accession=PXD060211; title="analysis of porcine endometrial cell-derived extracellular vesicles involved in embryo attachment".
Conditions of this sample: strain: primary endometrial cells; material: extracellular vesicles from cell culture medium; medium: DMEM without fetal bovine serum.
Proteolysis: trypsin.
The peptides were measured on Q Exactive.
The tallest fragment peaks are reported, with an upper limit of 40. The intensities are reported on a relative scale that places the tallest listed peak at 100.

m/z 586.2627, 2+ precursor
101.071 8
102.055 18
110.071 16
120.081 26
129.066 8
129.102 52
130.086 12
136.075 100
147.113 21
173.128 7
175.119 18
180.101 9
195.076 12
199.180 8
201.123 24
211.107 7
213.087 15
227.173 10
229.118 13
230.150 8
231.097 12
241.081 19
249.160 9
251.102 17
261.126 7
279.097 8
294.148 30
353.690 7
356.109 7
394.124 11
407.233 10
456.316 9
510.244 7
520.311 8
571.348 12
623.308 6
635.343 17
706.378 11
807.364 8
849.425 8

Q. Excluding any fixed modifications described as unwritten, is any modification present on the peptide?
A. Yes, as follows: oxidation on M8.

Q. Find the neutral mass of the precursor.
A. From (m/z − 1.00728) × 2 we get 1170.511 Da.

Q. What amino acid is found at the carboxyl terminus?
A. That is lysine (K).

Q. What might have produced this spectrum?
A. {"EEDYDLLM[Oxidation]K": 0.99}

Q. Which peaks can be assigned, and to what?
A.
* 147.113 = y1
* 294.148 = y2
* 407.233 = y3
* 520.311 = y4
* 635.343 = y5
* 129.102 = y1-H2O
* 130.086 = y1-NH3
* 230.150 = y2-CH4SO
* 456.316 = y4-CH4SO
* 571.348 = y5-CH4SO
* 241.081 = b2-H2O
* 356.109 = b3-H2O
* 102.055 = a1
* 231.097 = a2
* 199.180 = LL-CO internal
* 201.123 = DL-CO internal
* 227.173 = LL internal
* 229.118 = DL internal
* 251.102 = DY-CO internal
* 261.126 = LM[Oxidation] internal
* 279.097 = DY internal
* 394.124 = DYD internal
* 136.075 = imm. Y

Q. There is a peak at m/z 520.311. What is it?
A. The peak at m/z 520.311 is y4: the last 4 residues (LLMK), charge 1+.